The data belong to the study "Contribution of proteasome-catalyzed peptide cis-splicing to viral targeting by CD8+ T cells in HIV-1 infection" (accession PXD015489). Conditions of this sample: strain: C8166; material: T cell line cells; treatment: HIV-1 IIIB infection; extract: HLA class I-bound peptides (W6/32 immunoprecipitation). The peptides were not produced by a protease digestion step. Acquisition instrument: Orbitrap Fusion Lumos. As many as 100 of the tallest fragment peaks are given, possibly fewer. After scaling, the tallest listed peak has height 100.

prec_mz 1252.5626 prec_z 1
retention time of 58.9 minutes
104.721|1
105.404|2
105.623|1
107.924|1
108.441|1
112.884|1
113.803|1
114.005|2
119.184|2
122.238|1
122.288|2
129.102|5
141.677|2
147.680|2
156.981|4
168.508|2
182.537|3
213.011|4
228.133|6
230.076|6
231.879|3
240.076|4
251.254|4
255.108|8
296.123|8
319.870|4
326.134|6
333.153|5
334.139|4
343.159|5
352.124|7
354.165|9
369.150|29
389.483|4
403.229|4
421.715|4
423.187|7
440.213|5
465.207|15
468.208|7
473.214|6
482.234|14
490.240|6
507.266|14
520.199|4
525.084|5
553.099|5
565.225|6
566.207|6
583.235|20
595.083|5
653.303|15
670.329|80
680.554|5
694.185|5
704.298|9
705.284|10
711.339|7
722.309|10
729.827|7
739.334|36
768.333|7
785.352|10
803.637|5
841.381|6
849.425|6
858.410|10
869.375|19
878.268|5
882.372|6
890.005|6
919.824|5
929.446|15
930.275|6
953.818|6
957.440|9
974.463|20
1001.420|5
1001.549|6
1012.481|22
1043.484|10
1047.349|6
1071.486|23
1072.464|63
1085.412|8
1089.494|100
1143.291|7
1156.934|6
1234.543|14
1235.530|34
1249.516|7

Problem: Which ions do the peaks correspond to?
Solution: 296.123 [y2 +NY], 670.329 [y5 +RFA], 785.352 [y6 +D], 1012.481 [y8 +LN], 354.165 [b3 +(-17.03)-QEL], 468.208 [b4 +N], 583.235 [b5 +D], 739.334 [b6 +R], 957.440 [b8 +FA], 1071.486 [b9 +N], 653.303 [y5-NH3], 768.333 [y6-NH3], 882.372 [y7-NH3], 565.225 [b5-H2O], 566.207 [b5-NH3], 722.309 [b6-NH3], 869.375 [b7-NH3], 440.213 [a4], 711.339 [a6], 929.446 [a8], 1043.484 [a9], 1234.543 [prec-H2O], 1235.530 [prec-NH3], 333.153 [internal FAN], 343.159 [internal LND], 490.240 [internal DRFA]

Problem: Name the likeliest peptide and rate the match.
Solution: (-17.03)-QELNDRFANY (99%)